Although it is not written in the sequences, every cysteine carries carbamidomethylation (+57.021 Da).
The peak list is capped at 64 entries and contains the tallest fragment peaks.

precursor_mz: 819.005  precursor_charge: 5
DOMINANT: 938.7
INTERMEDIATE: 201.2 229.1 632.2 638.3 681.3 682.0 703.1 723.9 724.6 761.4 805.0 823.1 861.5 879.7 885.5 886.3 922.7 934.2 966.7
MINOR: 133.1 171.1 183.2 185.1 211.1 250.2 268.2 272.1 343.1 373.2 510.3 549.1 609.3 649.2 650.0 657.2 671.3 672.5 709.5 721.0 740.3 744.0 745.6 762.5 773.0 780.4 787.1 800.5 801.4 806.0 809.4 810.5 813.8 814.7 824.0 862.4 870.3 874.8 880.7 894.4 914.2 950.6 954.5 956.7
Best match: EVLPASPRPDQSRPTGVPTPTSVLSCPSYEEVM(ox)HTPR, probability 0.90
Modified residues: oxidation on M33; Formula: C175H280N50O59S2; Explained intensity: 31%; Backbone bonds with an ion: 11 of 36; Order not shown by the fragments: E1-V2, L3-V17, P18-T21, S22-V23, P27-E30, E31-V32, M33-H34, P36-R37
Peak assignments: y_2 (272.1), y_3 (373.2), y_5 (657.2), y_7 (885.5), y_11++ (681.3), y_12++ (761.4), y_13++ (805.0), y_14++ (861.5), y_16++ (954.5), b_2 (229.1), b_17++ (894.4), b_2-H2O (211.1), b_18-H2O++ (934.2), a_2 (201.2)

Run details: The digestion used trypsin. The method of fragmentation was HCD. Fragment masses are of low resolution, good to about 0.5 m/z.